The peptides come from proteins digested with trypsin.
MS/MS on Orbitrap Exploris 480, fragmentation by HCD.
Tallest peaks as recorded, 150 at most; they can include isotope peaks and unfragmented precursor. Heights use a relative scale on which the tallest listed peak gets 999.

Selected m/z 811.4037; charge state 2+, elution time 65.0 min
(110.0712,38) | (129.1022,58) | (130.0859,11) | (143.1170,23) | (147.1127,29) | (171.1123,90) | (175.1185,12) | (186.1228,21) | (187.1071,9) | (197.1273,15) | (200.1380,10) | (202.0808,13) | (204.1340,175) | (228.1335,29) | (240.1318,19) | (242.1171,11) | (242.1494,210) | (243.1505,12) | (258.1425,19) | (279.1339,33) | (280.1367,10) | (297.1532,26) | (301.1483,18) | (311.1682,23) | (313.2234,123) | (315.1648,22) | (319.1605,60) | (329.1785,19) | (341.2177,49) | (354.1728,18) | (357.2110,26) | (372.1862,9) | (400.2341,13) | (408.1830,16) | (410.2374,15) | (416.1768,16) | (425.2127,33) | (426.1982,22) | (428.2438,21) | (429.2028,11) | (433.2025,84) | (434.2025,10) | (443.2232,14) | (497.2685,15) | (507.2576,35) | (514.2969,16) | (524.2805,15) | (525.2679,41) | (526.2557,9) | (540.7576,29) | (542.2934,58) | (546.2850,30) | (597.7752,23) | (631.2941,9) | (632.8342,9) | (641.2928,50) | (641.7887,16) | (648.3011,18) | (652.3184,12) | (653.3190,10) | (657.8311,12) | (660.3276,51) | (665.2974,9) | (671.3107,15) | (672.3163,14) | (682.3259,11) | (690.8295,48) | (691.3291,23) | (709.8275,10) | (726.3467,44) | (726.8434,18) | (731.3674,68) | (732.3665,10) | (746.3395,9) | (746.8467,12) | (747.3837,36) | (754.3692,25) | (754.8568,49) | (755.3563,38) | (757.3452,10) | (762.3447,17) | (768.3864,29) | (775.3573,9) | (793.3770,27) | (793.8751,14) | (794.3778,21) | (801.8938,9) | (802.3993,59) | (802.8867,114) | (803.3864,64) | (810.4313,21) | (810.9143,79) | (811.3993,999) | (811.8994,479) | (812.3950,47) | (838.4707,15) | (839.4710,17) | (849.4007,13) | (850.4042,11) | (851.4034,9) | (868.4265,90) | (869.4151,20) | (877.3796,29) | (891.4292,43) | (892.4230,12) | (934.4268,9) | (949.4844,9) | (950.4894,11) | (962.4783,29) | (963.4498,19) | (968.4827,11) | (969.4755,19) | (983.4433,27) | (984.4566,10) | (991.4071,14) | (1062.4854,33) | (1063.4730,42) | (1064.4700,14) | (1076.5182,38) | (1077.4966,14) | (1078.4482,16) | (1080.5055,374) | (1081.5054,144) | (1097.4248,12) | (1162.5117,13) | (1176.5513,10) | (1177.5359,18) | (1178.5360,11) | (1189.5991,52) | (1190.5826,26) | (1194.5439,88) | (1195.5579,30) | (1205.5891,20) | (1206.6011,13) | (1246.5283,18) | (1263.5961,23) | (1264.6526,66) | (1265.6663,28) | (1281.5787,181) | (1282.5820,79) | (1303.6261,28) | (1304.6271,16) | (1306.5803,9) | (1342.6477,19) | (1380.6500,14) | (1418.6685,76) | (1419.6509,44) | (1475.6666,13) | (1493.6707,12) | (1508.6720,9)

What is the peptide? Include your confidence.
IGAVSNPDHANINDGK
Certainty: 0.99

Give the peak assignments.
110.0712 H immonium; 129.1022 y1-18; 130.0859 y1-17; 143.1170 a2; 147.1127 y1; 171.1123 b2; 186.1228 y2-18; 187.1071 y2-17; 200.1380 NI-28 internal; 202.0808 SN internal; 204.1340 y2; 228.1335 NI internal; 240.1318 AVS-18 internal; 242.1494 b3; 243.1505 b3 M+1; 258.1425 AVS internal; 301.1483 y3-18; 313.2234 a4; 315.1648 GAVS internal; 319.1605 y3; 341.2177 b4; 372.1862 AVSN internal; 410.2374 b5-18; 416.1768 y4-17; 426.1982 y8-17^2+; 428.2438 b5; 433.2025 y4; 434.2025 y4 M+1; 514.2969 a6; 524.2805 b6-18; 525.2679 b6-17; 540.7576 y10^2+; 542.2934 b6; 546.2850 y5; 597.7752 y11^2+; 641.2928 y12^2+; 641.7887 y12^2+ M+1; 652.3184 b13^2+; 660.3276 y6; 690.8295 y13^2+; 691.3291 y13^2+ M+1; 709.8275 b14^2+; 726.3467 y14^2+; 726.8434 y14^2+ M+1; 731.3674 y7; 732.3665 y7 M+1; 746.3395 y15-17^2+; 746.8467 y15-17^2+ M+1; 754.3692 b8; 754.8568 y15^2+; 755.3563 y15^2+ M+1; 802.3993 precursor-18^2+; 802.8867 precursor-17^2+; 803.3864 precursor-17^2+ M+1; 811.3993 precursor^2+; 811.8994 precursor^2+ M+1; 812.3950 precursor^2+ M+2; 868.4265 y8; 891.4292 b9; 962.4783 b10; 983.4433 y9; 1062.4854 y10-18; 1063.4730 y10-17; 1064.4700 y10-17 M+1; 1076.5182 b11; 1080.5055 y10; 1081.5054 y10 M+1; 1176.5513 y11-18; 1177.5359 y11-17; 1178.5360 y11-17 M+1; 1189.5991 b12; 1194.5439 y11; 1195.5579 y11 M+1; 1281.5787 y12; 1282.5820 y12 M+1; 1303.6261 b13; 1304.6271 b13 M+1; 1380.6500 y13; 1418.6685 b14; 1475.6666 b15